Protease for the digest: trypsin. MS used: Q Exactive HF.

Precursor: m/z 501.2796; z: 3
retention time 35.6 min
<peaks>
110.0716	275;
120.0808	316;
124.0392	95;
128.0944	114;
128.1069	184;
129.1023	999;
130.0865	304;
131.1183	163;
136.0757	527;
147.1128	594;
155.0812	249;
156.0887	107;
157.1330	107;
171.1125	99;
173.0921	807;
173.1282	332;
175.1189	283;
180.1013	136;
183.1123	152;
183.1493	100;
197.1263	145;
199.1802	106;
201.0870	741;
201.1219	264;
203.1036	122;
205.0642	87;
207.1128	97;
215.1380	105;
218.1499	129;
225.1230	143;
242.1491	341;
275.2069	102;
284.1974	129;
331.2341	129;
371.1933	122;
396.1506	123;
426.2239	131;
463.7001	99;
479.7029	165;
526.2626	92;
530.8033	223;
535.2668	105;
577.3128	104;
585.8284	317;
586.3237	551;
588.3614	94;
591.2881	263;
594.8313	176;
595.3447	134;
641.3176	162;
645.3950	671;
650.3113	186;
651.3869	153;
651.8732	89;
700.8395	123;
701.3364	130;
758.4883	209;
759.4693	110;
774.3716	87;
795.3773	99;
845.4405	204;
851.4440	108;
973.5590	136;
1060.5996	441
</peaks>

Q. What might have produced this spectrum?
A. AEIQSGSALGAELKK
P(correct): 0.99
Alternative assignments: none

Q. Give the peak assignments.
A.
ion	m/z
y1-H2O	129.1023
y1-NH3	130.0865
y1	147.1128
a2	173.0921
b2	201.0870
internal ALG	242.1491
y2	275.2069
internal EIQ	371.1933
y11^2	530.8033
y12-H2O^2	585.8284
y12-NH3^2	586.3237
y5	588.3614
y12^2	594.8313
y6	645.3950
y13^2	651.3869
y7	758.4883
y10	973.5590
y11	1060.5996

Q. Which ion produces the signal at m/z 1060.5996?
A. For m/z 1060.5996, the assignment is y11: the last 11 residues (SGSALGAELKK), charge 1+.

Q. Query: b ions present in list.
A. b2.

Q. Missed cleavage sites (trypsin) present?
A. Uncut after K14; total 1.